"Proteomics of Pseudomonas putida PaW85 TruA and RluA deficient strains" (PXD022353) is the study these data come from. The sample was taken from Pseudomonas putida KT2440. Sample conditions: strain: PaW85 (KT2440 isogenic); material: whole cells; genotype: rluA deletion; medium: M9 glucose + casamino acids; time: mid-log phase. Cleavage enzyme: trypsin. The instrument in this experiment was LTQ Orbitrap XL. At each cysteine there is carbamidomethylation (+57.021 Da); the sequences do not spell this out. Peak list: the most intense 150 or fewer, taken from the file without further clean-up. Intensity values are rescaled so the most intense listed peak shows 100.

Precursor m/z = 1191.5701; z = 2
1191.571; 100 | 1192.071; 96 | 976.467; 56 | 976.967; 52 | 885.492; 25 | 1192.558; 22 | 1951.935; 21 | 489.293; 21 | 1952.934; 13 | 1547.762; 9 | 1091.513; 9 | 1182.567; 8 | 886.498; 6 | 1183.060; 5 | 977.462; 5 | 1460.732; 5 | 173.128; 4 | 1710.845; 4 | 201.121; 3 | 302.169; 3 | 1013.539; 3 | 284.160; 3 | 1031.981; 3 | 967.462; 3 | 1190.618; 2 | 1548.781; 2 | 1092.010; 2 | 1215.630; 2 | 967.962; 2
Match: SITEPGSYSSGTAMQPLADWRK
ID confidence: fairly high
PTMs: none
Elemental formula: C103H160N28O35S
Calculated mass: 2381.1322 Da
Precursor mass error: -2.7 ppm
Explained intensity: 95%
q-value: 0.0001
Protein: UDP-3-O-acylglucosamine N-acyltransferase (lpxD, Q88MH0)
Protein positions: 295-316
Protein's organism: Pseudomonas putida
Order not shown by the fragments: S1-I2, P5-S7, S10-T12, A13-M14, P16-D19, W20-K22
Peaks accounted for: 1191.571 (p++), 1192.071 (p++ iso1), 976.467 (y18++), 976.967 (y18++ iso1), 885.492 (y7), 1951.935 (y18), 489.293 (y3), 1952.934 (y18 iso1), 1547.762 (y14), 1091.513 (y20++), 1182.567 (p-H2O++), 886.498 (y7 iso1), 1183.060 (p-H2O++ iso1), 977.462 (y18++ iso2), 1460.732 (y13), 173.128 (a2), 1710.845 (y15), 201.121 (b2), 302.169 (b3), 1013.539 (y8), 284.160 (b3-H2O), 1031.981 (y19-H2O++), 967.462 (y18-H2O++), 1092.010 (y20++ iso1), 1215.630 (y10), 967.962 (y18-H2O++ iso1)